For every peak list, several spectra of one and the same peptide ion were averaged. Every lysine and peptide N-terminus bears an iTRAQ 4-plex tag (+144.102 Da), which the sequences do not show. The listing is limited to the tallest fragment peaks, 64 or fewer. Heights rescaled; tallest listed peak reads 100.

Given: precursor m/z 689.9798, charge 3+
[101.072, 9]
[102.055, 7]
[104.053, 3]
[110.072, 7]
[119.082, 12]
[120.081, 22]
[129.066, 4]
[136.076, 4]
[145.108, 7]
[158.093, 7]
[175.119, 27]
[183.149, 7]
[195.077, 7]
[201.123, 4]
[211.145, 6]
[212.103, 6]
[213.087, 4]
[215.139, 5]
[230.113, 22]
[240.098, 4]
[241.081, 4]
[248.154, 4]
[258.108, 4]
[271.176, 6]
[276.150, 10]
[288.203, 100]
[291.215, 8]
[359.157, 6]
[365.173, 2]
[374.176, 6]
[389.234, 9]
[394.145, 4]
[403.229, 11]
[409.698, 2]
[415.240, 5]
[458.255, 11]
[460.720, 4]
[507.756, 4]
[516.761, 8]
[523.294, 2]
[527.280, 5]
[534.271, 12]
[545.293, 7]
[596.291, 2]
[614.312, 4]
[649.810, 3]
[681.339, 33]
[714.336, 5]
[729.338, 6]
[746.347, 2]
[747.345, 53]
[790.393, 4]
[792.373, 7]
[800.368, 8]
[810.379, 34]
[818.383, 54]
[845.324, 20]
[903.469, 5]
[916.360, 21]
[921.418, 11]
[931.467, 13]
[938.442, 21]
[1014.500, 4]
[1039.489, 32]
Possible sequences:
- MIS[+79.9663]SSDAITQEFMDLR, moderate
- MISS[+79.9663]SDAITQEFMDLR, very weak
- MISSS[+79.9663]DAITQEFMDLR, very weak
Protein: Microtubule-actin cross-linking factor 1, isoforms 1/2/3/4 (Macf1, Q9QXZ0); Position in protein: 1374-1389; Organism: Mus musculus
Labelled peaks for the first candidate:
[101.072, 9] imm. Q
[102.055, 7] imm. E
[104.053, 3] imm. M
[110.072, 7] ?
[119.082, 12] ?
[120.081, 22] imm. F
[129.066, 4] ?
[136.076, 4] ?
[145.108, 7] intact tag
[158.093, 7] y1-NH3+
[175.119, 27] y1+
[183.149, 7] ?
[195.077, 7] ?
[201.123, 4] ?
[211.145, 6] ?
[212.103, 6] internal TQ-H2O
[213.087, 4] ?
[215.139, 5] internal IT
[230.113, 22] internal TQ
[240.098, 4] internal QE-H2O
[241.081, 4] ?
[248.154, 4] a1+
[258.108, 4] internal QE
[271.176, 6] y2-NH3+
[276.150, 10] b1+
[288.203, 100] y2+
[291.215, 8] ?
[359.157, 6] internal TQE
[365.173, 2] ?
[374.176, 6] ?
[389.234, 9] b2+
[394.145, 4] internal FMD
[403.229, 11] y3+
[409.698, 2] ?
[415.240, 5] ?
[458.255, 11] b3-H3PO4+
[460.720, 4] y7-H2O++
[507.756, 4] ?
[516.761, 8] ?
[523.294, 2] ?
[527.280, 5] ?
[534.271, 12] y4+
[545.293, 7] b4-H3PO4+
[596.291, 2] ?
[614.312, 4] ?
[649.810, 3] ?
[681.339, 33] y5+
[714.336, 5] ?
[729.338, 6] ?
[746.347, 2] ?
[747.345, 53] b6-H3PO4+
[790.393, 4] ?
[792.373, 7] y6-H2O+
[800.368, 8] ?
[810.379, 34] y6+
[818.383, 54] b7-H3PO4+
[845.324, 20] b6+
[903.469, 5] ?
[916.360, 21] b7+
[921.418, 11] y7-NH3+
[931.467, 13] b8-H3PO4+
[938.442, 21] y7+
[1014.500, 4] ?
[1039.489, 32] y8+

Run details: The sample analysed here came from Mus musculus. For these spectra the fragmentation method was HCD.